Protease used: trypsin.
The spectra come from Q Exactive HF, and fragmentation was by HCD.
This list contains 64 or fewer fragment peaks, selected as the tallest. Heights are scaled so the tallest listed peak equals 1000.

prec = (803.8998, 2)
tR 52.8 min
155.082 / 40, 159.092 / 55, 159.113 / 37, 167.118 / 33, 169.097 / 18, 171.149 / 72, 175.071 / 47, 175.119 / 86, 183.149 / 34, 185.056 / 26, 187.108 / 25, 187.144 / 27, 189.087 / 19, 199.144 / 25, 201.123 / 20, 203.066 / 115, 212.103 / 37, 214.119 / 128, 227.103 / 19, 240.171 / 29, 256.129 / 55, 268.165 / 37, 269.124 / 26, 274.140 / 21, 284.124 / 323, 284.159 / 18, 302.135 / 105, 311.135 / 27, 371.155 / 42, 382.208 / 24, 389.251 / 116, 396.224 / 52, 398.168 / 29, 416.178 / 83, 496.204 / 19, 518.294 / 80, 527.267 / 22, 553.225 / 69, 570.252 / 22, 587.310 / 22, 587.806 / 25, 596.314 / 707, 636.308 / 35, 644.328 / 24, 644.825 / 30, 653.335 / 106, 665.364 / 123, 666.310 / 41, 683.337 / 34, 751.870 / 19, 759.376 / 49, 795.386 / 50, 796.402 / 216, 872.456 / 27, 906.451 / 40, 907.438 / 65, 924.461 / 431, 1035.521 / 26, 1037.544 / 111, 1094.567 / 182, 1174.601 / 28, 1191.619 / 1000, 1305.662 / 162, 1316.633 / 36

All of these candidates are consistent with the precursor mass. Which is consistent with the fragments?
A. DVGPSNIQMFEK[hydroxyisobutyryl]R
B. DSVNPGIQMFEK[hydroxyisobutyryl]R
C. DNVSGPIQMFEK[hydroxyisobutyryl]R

Choice B, DSVNPGIQMFEK[hydroxyisobutyryl]R.

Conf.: strong, 90%
Assignments: 1191.62 y9; 596.31 y9++; 924.46 y6; 284.12 b3-H2O; 796.40 y5; 1094.57 y8; 1305.66 y10; 214.12 int. VN; 665.36 y4; 389.25 y2; 203.07 b2; 1037.54 y7; 653.34 y10++; 302.14 b3; 175.12 y1; 416.18 b4; 518.29 y3; 553.23 b6-NH3; 907.44 y6-NH3; 396.22 int. PGIQ; 795.39 precursor-NH3++; 175.07 a2; 666.31 b7-NH3; 155.08 int. PG; 906.45 y6-H2O; 268.17 int. PGI; 159.11 int. SV-CO; 212.10 int. NP; 683.34 b7; 644.83 y10-NH3++; 398.17 b4-H2O; 1174.60 y9-NH3; 269.12 int. NPG; 185.06 b2-H2O; 187.11 int. SV; 587.81 y9-NH3++; 382.21 int. NPGI; 644.33 y10-H2O++; 527.27 int. PGIQM; 570.25 b6; 587.31 y9-H2O++; 274.14 a3; 496.20 b5-NH3; 169.10 int. SV-H2O